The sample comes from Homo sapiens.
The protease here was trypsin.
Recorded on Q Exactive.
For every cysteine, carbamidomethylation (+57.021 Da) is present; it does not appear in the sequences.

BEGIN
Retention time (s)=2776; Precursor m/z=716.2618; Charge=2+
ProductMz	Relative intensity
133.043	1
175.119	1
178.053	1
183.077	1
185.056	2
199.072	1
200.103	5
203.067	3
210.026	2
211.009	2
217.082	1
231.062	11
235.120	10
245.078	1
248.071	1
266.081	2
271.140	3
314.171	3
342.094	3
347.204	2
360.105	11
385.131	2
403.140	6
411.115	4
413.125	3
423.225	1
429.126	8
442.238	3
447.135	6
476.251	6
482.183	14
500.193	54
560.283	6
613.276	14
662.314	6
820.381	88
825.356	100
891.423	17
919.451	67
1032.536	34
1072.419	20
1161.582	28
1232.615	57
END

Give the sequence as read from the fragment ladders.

The uncharged mass of the precursor at m/z 716.2618 (2+) is 1430.509 Da.

Beginning at water plus a proton (19.018), read the y ions from the C-terminus:
y2 266.081: +247.063 = a gap, perhaps C(+57.02) + S
y3 403.140: +137.059 = H
y4 500.193: +97.053 = P
y5 613.276: +113.083 = L/I
y7 825.356: +212.080 = a gap, perhaps D + P
y9 1072.419: +247.063 = a gap, perhaps C(+57.02) + S
Gap between the last y ion and the whole peptide (MH+): 359.10 = an unassigned stretch

b series read N-terminus first; origin at a proton (1.007):
b2 231.062: +230.055 = a mass that would fit D + D
b3 360.105: +129.043 = E
b4 447.135: +87.030 = S

From b 447.135, y 825.356 and the neutral mass: 160.03 = C(+57.02)

What the steps support is [gap 230.055]ESC[gap 212.080]LPH[gap 247.063]; they leave the rest open. Each L may be isoleucine.

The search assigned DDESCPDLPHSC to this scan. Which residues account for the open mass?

230.055 Da is DD, whose residues add up to 230.054.
212.080 Da is PD, whose residues add up to 212.080.
247.063 Da is SC[Carbamidomethyl], whose residues add up to 247.063.
Total: 1430.508 Da calculated, 1430.509 Da from the precursor.

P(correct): 0.99
Peak labels: 133.043 = imm(C(cam)) | 199.072 = internal ES-H2O | 203.067 = a2+ | 217.082 = internal ES | 231.062 = b2+ | 235.120 = internal PH | 245.078 = internal DE | 248.071 = y2-H2O+ | 266.081 = y2+ | 342.094 = b3-H2O+ | 360.105 = b3+ | 385.131 = y3-H2O+ | 403.140 = y3+ | 423.225 = internal PDLP | 429.126 = b4-H2O+ | 447.135 = b4+ | 482.183 = y4-H2O+ | 500.193 = y4+ | 560.283 = internal PDLPH | 613.276 = y5+ | 825.356 = y7+ | 1072.419 = y9+